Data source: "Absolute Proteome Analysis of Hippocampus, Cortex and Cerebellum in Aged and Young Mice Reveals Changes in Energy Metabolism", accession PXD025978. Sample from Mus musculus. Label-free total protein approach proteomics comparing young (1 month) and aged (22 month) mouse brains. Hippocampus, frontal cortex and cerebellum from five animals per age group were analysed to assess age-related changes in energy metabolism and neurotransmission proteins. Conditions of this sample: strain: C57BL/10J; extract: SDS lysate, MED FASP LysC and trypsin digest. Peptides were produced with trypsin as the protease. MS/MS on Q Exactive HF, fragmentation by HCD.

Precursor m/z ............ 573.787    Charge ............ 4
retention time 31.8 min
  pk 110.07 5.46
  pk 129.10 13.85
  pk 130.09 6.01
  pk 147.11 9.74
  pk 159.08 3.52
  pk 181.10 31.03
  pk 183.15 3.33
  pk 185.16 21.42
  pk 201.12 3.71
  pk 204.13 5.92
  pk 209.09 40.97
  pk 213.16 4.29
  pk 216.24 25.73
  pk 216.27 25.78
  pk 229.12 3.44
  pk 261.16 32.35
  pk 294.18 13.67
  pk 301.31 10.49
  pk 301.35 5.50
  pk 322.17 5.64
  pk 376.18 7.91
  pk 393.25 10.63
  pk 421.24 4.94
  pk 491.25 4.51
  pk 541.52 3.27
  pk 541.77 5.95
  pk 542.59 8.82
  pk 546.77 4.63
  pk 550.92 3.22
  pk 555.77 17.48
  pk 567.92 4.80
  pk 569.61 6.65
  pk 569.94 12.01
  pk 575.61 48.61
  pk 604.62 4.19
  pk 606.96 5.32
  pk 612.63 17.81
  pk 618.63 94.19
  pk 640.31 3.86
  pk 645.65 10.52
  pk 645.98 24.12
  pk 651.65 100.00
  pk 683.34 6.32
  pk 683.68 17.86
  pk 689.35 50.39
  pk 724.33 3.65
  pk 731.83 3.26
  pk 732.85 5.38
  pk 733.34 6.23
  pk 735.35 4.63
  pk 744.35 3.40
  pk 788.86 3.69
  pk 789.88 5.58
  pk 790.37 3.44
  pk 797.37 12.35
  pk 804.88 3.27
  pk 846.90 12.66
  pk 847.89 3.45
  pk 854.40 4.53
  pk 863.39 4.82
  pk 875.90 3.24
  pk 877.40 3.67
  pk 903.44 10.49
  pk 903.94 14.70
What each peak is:
147.11	y1+
204.13	y2+
261.16	y3+
376.18	y4+
491.25	y9++
555.77	y10++
542.59	y14+++
575.61	y15+++
618.63	y16+++
651.65	y17+++
689.35	y18+++
129.10	y1-H2O+
130.09	y1-NH3+
546.77	y10-H2O++
209.09	b2-H2O+
322.17	b3-H2O+
421.24	b4-H2O+
185.16	int(IV-CO)
201.12	int(VE-CO)
213.16	int(IV)
229.12	int(VE)
110.07	imm H
Possible sequences:
  EPIVEVRTEEERTPNHDGGK, probability 0.99
Modified residues: none
Calculated mass: 2291.1142 Da
Share of listed intensity explained: 57%
Bond coverage: 11 of 19
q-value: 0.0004
Protein match: Neural cell adhesion molecule 1 (Ncam1, P13595)
Location: 776-795
Protein's organism: Mus musculus
Neutral mass: 2291.119 Da